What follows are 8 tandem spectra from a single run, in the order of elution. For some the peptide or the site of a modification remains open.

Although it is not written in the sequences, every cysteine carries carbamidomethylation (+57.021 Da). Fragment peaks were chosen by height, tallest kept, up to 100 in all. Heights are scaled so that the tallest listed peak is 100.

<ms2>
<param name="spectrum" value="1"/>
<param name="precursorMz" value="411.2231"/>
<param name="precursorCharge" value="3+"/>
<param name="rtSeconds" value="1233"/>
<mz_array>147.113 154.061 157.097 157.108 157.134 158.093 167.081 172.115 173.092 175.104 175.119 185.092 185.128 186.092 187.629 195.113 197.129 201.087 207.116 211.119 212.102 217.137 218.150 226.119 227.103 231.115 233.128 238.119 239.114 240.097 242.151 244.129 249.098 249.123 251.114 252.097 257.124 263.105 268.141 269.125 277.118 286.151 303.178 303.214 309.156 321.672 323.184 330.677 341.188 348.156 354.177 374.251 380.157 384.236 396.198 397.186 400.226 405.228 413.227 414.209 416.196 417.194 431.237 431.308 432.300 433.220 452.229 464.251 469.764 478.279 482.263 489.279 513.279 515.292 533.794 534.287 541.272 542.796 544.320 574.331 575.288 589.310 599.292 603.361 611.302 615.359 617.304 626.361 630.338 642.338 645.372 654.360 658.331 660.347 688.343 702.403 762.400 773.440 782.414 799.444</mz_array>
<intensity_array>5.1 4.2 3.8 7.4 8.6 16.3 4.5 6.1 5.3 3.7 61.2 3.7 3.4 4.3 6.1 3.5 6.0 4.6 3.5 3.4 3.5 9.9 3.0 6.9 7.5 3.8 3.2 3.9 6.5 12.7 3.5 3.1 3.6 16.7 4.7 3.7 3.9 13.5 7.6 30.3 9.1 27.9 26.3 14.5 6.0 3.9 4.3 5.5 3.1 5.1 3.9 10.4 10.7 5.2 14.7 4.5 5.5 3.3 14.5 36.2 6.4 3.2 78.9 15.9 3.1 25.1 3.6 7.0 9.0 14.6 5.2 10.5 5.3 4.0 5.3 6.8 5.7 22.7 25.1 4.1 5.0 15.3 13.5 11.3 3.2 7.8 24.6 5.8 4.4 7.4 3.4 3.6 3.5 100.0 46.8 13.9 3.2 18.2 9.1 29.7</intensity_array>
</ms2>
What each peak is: 175.119 (y(1)) | 303.178 (y(2)) | 431.237 (y(3)) | 544.320 (y(4)) | 615.359 (y(5)) | 799.444 (y(7)) | 400.226 (y(7) 2+) | 478.279 (y(8) 2+) | 542.796 (y(9) 2+) | 277.118 (b(2)) | 433.220 (b(3)) | 617.304 (b(5)) | 309.156 (b(5) 2+) | 688.343 (b(6)) | 157.108 (y(1)-H2O) | 158.093 (y(1)-NH3) | 286.151 (y(2)-NH3) | 413.227 (y(3)-H2O) | 414.209 (y(3)-NH3) | 782.414 (y(7)-NH3) | 469.764 (y(8)-NH3 2+) | 533.794 (y(9)-H2O 2+) | 534.287 (y(9)-NH3 2+) | 416.196 (b(3)-NH3) | 257.124 (b(4)-NH3 2+) | 599.292 (b(5)-H2O) | 249.123 (a(2)) | 405.228 (a(3)) | 589.310 (a(5)) | 660.347 (a(6)) | 157.097 (internal-PS-CO) | 157.134 (internal-AI-CO) | 167.081 (internal-PS-H2O) | 185.092 (internal-PS) | 185.128 (internal-AI) | 242.151 (internal-IQ)
Interpretation: FERPSAIQQR
Reliability: firm, 99%
Mods: none
Cleavage: one end was not made by the enzyme
Residues whose order the peaks leave open: P4-S5

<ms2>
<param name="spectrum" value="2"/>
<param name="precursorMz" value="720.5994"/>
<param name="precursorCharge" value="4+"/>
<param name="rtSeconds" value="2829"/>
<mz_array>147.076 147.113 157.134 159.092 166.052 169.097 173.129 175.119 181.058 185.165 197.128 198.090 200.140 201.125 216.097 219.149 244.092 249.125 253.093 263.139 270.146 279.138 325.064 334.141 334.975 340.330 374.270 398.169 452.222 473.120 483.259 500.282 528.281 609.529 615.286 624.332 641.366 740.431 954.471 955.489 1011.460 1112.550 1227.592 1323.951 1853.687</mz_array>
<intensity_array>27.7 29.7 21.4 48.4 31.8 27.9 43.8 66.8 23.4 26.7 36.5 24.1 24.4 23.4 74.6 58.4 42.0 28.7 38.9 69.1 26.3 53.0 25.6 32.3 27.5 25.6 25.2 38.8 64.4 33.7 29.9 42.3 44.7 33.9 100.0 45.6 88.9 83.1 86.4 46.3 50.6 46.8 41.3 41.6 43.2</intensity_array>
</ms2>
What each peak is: 175.119 (y(1)) | 452.222 (y(3)) | 615.286 (y(4)) | 954.471 (y(7)) | 1112.550 (y(9)) | 1227.592 (y(10)) | 528.281 (b(5)) | 641.366 (b(6)) | 740.431 (b(7)) | 169.097 (b(2)-NH3) | 398.169 (b(4)-NH3) | 624.332 (b(6)-NH3) | 500.282 (a(5)) | 253.093 (internal-HD) | 159.092 (Imm-W)
Interpretation: KGDNILVLAECWNHDGTPNKYNYR selected as M+2
Reliability: good, 90%
Mods: only the fixed ones
Residues whose order the peaks leave open: K1-I5, L8-H14, G16-T17, P18-K20, N22-Y23

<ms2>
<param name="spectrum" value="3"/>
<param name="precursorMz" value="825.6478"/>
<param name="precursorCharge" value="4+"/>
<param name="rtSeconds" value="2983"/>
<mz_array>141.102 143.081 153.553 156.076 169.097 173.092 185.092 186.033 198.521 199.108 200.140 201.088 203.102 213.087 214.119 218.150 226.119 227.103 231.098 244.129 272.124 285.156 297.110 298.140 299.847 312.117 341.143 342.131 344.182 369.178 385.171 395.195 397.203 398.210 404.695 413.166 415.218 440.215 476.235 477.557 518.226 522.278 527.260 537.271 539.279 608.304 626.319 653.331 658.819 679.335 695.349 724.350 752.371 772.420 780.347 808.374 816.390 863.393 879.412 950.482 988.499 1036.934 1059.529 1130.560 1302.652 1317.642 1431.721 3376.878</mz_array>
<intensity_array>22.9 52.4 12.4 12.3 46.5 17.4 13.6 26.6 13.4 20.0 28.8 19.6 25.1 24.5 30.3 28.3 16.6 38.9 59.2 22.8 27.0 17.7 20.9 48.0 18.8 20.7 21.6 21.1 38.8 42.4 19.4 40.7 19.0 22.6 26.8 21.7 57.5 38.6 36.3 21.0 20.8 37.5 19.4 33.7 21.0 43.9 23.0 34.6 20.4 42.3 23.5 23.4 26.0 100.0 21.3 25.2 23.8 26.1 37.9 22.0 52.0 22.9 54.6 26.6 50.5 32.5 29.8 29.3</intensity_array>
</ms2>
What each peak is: 218.150 (y(2)) | 476.235 (y(4)) | 772.420 (y(7)) | 988.499 (y(9)) | 1059.529 (y(10)) | 1130.560 (y(11)) | 1302.652 (y(13)) | 143.081 (b(2)) | 272.124 (b(3)) | 369.178 (b(4)) | 440.215 (b(5)) | 537.271 (b(6)) | 808.374 (b(9)) | 879.412 (b(10)) | 200.140 (y(2)-H2O) | 244.129 (a(3)) | 214.119 (internal-AAA) | 285.156 (internal-AAAA) | 298.140 (internal-AEP) | 385.171 (internal-ASEP) | 395.195 (internal-EPAP)
Interpretation: AAEPAPEAAAAAATTEEAAATETAAASEPAKEEAK selected as M+2
Reliability: good, 90%
Mods: none
Residues whose order the peaks leave open: E7-A9, A11-E22, T23-A24, S27-E28, P29-K31, A34-K35

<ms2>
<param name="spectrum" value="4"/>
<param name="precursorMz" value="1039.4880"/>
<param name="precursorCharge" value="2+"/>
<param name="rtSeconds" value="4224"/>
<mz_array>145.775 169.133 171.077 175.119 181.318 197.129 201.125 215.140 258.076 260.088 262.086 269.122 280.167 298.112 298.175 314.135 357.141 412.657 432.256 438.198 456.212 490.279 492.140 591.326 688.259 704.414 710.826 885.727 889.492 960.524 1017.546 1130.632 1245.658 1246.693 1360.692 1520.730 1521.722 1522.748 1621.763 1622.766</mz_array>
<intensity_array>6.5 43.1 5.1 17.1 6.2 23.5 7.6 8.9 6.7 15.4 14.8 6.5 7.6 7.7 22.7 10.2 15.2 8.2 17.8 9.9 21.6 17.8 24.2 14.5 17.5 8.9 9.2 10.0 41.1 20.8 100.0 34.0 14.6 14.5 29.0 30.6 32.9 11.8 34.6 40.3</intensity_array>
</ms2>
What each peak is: 175.119 (y(1)) | 490.279 (y(4)) | 591.326 (y(5)) | 704.414 (y(6)) | 889.492 (y(9)) | 960.524 (y(10)) | 1017.546 (y(11)) | 1130.632 (y(12)) | 1245.658 (y(13)) | 1360.692 (y(14)) | 1520.730 (y(15)) | 1621.763 (y(16)) | 260.088 (b(3)) | 357.141 (b(4)) | 456.212 (b(5)) | 438.198 (b(5)-H2O) | 169.133 (internal-PV-CO) | 197.129 (internal-PV) | 201.125 (internal-VT) | 215.140 (internal-LT) | 262.086 (internal-TC) | 280.167 (internal-PVT-H2O) | 298.175 (internal-PVT) | 492.140 (internal-TCDD) | 688.259 (internal-PVTCDD) | 1521.722 (y(15) 13C) | 1622.766 (y(16) 13C)
Interpretation: SGDPVTCDDIGAGGALTALMR selected as M+1
Reliability: firm, 99%
Mods: only the fixed ones
Residues whose order the peaks leave open: S1-D3, G13-A15, A18-M20

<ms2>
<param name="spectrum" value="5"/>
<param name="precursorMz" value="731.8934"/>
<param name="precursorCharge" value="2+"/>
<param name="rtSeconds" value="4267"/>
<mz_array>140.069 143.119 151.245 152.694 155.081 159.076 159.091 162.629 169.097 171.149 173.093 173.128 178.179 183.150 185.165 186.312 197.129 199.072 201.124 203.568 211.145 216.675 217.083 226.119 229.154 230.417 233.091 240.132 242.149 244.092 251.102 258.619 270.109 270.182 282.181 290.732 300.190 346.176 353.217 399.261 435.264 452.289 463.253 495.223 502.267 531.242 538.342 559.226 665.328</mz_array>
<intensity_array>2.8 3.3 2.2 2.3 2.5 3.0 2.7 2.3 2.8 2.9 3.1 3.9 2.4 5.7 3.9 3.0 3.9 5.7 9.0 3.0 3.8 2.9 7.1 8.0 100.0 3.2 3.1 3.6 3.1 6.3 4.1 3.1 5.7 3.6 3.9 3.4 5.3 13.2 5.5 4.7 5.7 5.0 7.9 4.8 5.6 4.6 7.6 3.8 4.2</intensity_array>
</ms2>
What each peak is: 229.154 (y(2)) | 300.190 (y(3)) | 251.102 (b(2)) | 463.253 (b(4)) | 211.145 (y(2)-H2O) | 282.181 (y(3)-H2O) | 353.217 (y(4)-H2O) | 233.091 (b(2)-H2O) | 346.176 (b(3)-H2O) | 155.081 (internal-AT-H2O) | 159.076 (internal-AS) | 169.097 (internal-AP) | 173.093 (internal-AT) | 173.128 (internal-SI-CO) | 199.072 (internal-SE-H2O) | 201.124 (internal-SI) | 217.083 (internal-SE) | 240.132 (internal-AAP) | 242.149 (internal-VAA) | 270.182 (internal-VVA) | 399.261 (internal-SIVV)
Interpretation: YSIVVAATASEAAPL
Reliability: fair, 80%
Close rivals: another sequence or form (speculative, 20%)

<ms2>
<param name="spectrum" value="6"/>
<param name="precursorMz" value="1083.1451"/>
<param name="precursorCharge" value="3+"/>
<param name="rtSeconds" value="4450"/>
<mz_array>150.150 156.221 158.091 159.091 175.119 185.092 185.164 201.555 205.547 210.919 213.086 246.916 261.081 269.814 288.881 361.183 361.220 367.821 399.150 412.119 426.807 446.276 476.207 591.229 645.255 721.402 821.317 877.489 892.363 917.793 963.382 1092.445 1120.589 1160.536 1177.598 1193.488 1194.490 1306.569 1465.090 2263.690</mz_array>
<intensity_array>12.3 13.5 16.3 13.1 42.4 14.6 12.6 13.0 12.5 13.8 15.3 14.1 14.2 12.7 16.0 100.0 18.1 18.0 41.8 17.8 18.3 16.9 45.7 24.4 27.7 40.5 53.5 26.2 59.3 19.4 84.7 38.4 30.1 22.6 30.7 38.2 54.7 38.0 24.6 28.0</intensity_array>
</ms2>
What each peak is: 175.119 (y(1)) | 361.183 (y(3)) | 476.207 (y(4)) | 591.229 (y(5)) | 821.317 (y(7)) | 892.363 (y(8)) | 1092.445 (y(10)) | 1193.488 (y(11)) | 1306.569 (y(12)) | 158.091 (y(1)-NH3) | 399.150 (internal-EPDG) | 1194.490 (y(11) 13C)
Interpretation: LGLDESFTGVEEPDGEYTLTEAAETDDGER selected as M+2
Reliability: good, 90%
Mods: none
Residues whose order the peaks leave open: L1-T18, E21-A22, E24-T25, G28-E29

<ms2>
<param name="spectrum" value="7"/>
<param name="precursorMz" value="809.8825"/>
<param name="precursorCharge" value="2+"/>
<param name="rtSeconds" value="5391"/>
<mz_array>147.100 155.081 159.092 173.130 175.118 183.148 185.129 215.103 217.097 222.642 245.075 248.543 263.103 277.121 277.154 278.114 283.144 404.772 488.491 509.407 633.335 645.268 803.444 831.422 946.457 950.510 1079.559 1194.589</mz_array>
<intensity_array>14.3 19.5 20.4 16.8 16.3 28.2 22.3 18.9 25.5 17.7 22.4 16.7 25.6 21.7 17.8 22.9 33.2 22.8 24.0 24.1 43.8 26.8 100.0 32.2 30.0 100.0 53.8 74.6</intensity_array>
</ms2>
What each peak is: 633.335 (y(5)) | 803.444 (y(7)) | 950.510 (y(8)) | 1079.559 (y(9)) | 1194.589 (y(10)) | 278.114 (b(3)) | 215.103 (internal-DV) | 245.075 (internal-DE) | 263.103 (internal-FD) | 277.121 (internal-EF)
Interpretation: GGYFDEFGIIRDVM
Reliability: good, 90%
Mods: none
Cleavage: one end was not made by the enzyme
Residues whose order the peaks leave open: G1-Y3, G8-I9, I10-M14

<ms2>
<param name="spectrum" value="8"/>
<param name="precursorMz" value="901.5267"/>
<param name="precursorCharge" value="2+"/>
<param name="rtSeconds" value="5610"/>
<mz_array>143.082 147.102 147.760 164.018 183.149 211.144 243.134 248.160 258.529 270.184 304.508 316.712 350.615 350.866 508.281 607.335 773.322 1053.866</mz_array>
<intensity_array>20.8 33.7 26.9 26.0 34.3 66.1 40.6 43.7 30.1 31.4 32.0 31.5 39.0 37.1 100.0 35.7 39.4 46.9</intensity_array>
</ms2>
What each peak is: no assignments
Interpretation: unidentified

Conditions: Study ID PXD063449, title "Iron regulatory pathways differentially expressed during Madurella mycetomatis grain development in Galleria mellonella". The sample analysed here came from Madurella mycetomatis. Sample details: strain: MM55; material: mycelia; treatment: iron limitation; time: 7 days; medium: iron-deplete yeast nitrogen base with glucose and glutamine, pH 6.5; extract: SDS lysate, FASP tryptic digest. Digestion: trypsin. MS/MS on Q Exactive, fragmentation by HCD.